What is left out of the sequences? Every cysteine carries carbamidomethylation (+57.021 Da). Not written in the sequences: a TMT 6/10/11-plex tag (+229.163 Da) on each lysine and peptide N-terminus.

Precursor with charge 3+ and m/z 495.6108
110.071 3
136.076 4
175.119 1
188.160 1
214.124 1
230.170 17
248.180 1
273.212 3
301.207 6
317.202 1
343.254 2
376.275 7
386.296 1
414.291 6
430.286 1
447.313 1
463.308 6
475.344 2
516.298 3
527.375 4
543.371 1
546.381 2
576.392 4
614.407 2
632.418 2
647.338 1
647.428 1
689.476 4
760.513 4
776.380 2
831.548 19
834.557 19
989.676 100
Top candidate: ATNMEYAVK 90%
Modifications: only the fixed ones; Molecular formula: C60[13C]8H111N13[15N]2O19S; Precursor error: -0.3 ppm; Explained intensity: 20%; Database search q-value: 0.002; Organism: Homo sapiens; Neutral mass: 1483.811 Da; Stretches of unproven order: T2-N3
Identified fragments: 230.170 (whole tag) | 376.275 (y1) | 301.207 (b1) | 136.076 (imm(Y)) | 273.212 (a1) | 516.298 (b3) | 475.344 (y2) | 776.380 (b5) | 546.381 (y3) | 647.338 (b4)

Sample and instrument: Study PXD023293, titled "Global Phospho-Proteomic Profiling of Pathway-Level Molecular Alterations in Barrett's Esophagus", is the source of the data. Taxonomy: Homo sapiens. The sample: material: esophageal biopsy; multiplexed: Barrett's esophagus, paired adjacent normal and non-Barrett's control biopsies. The proteins were cleaved with trypsin. Run on Q Exactive HF-X. Charge deconvolution was applied to those fragments whose charge was readable.